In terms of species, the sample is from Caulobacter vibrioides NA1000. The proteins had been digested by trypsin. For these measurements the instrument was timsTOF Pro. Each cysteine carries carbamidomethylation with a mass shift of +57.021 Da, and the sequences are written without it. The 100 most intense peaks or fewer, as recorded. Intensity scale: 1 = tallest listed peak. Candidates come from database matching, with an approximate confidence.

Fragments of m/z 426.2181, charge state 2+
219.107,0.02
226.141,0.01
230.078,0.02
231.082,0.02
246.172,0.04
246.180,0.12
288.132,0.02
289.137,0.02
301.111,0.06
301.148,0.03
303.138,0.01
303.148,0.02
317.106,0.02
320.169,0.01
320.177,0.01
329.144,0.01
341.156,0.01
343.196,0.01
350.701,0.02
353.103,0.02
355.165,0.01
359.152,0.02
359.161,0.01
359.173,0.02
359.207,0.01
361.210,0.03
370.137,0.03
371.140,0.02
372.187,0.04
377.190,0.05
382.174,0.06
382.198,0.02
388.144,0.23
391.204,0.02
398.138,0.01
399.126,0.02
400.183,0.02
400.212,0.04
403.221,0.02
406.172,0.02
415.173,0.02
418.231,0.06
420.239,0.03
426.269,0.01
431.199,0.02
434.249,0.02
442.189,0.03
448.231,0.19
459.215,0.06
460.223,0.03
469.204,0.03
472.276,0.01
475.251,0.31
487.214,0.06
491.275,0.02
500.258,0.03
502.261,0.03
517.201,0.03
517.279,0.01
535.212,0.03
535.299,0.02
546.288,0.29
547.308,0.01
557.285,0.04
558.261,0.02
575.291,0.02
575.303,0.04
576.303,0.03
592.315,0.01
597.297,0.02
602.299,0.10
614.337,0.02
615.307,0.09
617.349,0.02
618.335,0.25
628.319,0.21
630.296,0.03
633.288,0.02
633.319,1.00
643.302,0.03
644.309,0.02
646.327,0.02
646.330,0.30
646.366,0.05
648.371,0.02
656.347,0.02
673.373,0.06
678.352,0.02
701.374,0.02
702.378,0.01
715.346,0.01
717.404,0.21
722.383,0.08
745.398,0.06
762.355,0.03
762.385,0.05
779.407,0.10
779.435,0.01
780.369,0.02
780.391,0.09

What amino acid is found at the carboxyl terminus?
The residue is lysine (K).

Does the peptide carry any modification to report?
No modification to report.

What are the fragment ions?
633.319 y7, 475.251 y5, 546.288 y6, 246.180 y2, 615.307 y7-H2O, 780.391 y8, 418.231 y4, 762.385 y8-H2O, 400.212 y4-H2O, 361.210 y3, 288.132 b3-H2O, 359.173 b4-H2O, 230.078 internal GGD, 343.196 y3-H2O, 329.144 internal GGDV

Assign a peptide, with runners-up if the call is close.
AFSAGGDVK (99%)